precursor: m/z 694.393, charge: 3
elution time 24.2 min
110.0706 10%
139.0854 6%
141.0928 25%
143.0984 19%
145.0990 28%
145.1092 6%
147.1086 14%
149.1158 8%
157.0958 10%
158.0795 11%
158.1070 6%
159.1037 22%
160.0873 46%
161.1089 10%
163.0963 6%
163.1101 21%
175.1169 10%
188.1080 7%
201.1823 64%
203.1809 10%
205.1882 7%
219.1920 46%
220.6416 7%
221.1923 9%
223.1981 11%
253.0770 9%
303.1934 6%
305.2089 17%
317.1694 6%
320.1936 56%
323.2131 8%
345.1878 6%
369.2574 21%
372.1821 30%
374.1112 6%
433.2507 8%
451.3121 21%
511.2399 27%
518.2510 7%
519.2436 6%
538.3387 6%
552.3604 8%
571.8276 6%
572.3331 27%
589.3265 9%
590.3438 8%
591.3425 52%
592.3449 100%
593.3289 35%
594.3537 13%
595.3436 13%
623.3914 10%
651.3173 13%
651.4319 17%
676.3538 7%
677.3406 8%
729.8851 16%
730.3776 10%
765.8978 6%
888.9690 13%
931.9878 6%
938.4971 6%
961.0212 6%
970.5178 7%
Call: (+304.21)-K(+304.21)FSGDEGEATK(+304.21) (confidence 90%)
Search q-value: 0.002
Residues whose order the peaks leave open: F2-D5, E6-E8
Peak annotations: {"572.3331": "b5++", "451.3121": "y1", "369.2574": "b1++", "305.2089": "intact tag", "729.8851": "b8++", "623.3914": "y3", "552.3604": "y2", "938.4971": "y6", "303.1934": "y3-H2O++"}

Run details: Species: Penaeus vannamei. Conditions of this sample: material: hepatopancreas; treatment: white spot syndrome virus infection; time: 12 h post infection. Proteins were subjected to digestion with trypsin. Which instrument? Q Exactive HF.